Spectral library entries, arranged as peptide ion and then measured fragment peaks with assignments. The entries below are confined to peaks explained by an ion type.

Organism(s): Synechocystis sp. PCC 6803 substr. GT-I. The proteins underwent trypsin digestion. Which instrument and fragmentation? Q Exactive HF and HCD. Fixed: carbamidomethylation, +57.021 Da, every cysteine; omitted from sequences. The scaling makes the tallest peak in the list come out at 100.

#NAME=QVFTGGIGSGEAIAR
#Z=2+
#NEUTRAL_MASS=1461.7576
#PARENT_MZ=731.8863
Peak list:
#1 [101.071, 8] = a1
#2 [120.081, 42] = imm(F)
#3 [175.119, 16] = y1
#4 [200.140, 81] = a2
#5 [210.124, 24] = b2-H2O
#6 [211.108, 7] = b2-NH3
#7 [216.098, 5] = int(TGG)
#8 [221.129, 9] = int(FT-CO)
#9 [228.134, 52] = b2
#10 [231.113, 4] = int(FT-H2O)
#11 [246.156, 12] = y2
#12 [249.124, 9] = int(FT)
#13 [329.182, 3] = int(TGGI)
#14 [357.192, 10] = b3-H2O
#15 [358.176, 8] = b3-NH3
#16 [359.240, 3] = y3
#17 [363.167, 5] = int(FTGG)
#18 [375.203, 15] = b3
#19 [430.277, 11] = y4
#20 [448.256, 4] = a4
#21 [458.240, 4] = b4-H2O
#22 [459.223, 11] = b4-NH3
#23 [476.250, 6] = b4
#24 [515.259, 3] = b5-H2O
#25 [516.244, 7] = b5-NH3
#26 [572.281, 4] = b6-H2O
#27 [573.267, 17] = b6-NH3
#28 [590.293, 3] = b6
#29 [609.316, 5] = y13-H2O(2+)
#30 [616.341, 15] = y6
#31 [618.324, 3] = y13(2+)
#32 [685.370, 4] = b7-H2O
#33 [703.374, 21] = b7
#34 [722.881, 65] = precursor-H2O(2+)
#35 [742.385, 3] = b8-H2O
#36 [743.377, 3] = b8-NH3
#37 [760.395, 100] = b8
#38 [873.479, 19] = y9
#39 [930.501, 35] = y10
#40 [987.523, 82] = y11
#41 [1088.570, 63] = y12
#42 [1217.625, 4] = b13
#43 [1235.639, 88] = y13
Conf.: 0.99

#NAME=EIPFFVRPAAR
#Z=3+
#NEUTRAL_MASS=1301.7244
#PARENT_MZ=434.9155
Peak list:
#1 [102.055, 3] = a1
#2 [112.087, 1] = imm(R-NH3)
#3 [120.081, 9] = imm(F)
#4 [158.092, 1] = y1-NH3
#5 [175.119, 16] = y1
#6 [215.139, 43] = a2
#7 [217.134, 15] = int(PF-CO)
#8 [225.124, 4] = b2-H2O
#9 [243.134, 4] = b2
#10 [245.129, 6] = int(PF)
#11 [285.677, 1] = y5(2+)
#12 [335.211, 4] = y6(2+)
#13 [354.207, 28] = y9(3+)
#14 [392.198, 2] = int(PFF)
#15 [400.233, 2] = y7-NH3(2+)
#16 [408.746, 34] = y7(2+)
#17 [414.246, 6] = y4
#18 [482.280, 46] = y8(2+)
#19 [522.296, 5] = y9-NH3(2+)
#20 [530.807, 100] = y9(2+)
#21 [553.320, 2] = y5-NH3
#22 [652.391, 3] = y6-NH3
#23 [799.457, 5] = y7-NH3
#24 [946.529, 2] = y8-NH3
Conf.: 0.99

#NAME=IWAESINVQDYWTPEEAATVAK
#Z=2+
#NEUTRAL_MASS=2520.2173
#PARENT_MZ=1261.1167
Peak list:
#1 [218.150, 13] = y2
#2 [258.124, 5] = int(WA)
#3 [270.108, 4] = int(AES-H2O)
#4 [272.176, 11] = a2
#5 [288.119, 4] = int(AES)
#6 [300.171, 28] = b2
#7 [317.218, 7] = y3
#8 [356.145, 6] = int(PEE)
#9 [371.208, 15] = b3
#10 [387.166, 15] = int(WAE)
#11 [414.236, 5] = int(SINV)
#12 [418.266, 14] = y4
#13 [427.182, 5] = int(PEEA)
#14 [474.198, 5] = int(WAES)
#15 [489.303, 11] = y5
#16 [498.219, 8] = int(PEEAA)
#17 [500.250, 11] = b4
#18 [559.289, 5] = a5
#19 [560.339, 13] = y6
#20 [569.271, 17] = b5-H2O
#21 [587.282, 10] = b5
#22 [599.268, 7] = int(PEEAAT)
#23 [682.357, 9] = b6-H2O
#24 [689.383, 6] = y7
#25 [700.369, 8] = b6
#26 [797.384, 4] = b7-NH3
#27 [814.409, 8] = b7
#28 [895.469, 7] = b8-H2O
#29 [896.455, 6] = b8-NH3
#30 [913.478, 17] = b8
#31 [915.478, 100] = y9
#32 [1016.526, 51] = y10
#33 [1202.607, 36] = y11
#34 [1365.669, 26] = y12
#35 [1462.679, 4] = y13-H2O
#36 [1480.693, 31] = y13
#37 [1590.744, 8] = y14-H2O
#38 [1591.732, 25] = y14-NH3
#39 [1606.748, 4] = b13
#40 [1608.754, 46] = y14
#41 [1707.825, 21] = y15
#42 [1804.841, 7] = y16-NH3
#43 [1821.868, 44] = y16
#44 [1934.954, 7] = y17
#45 [2021.990, 8] = y18
Conf.: 0.99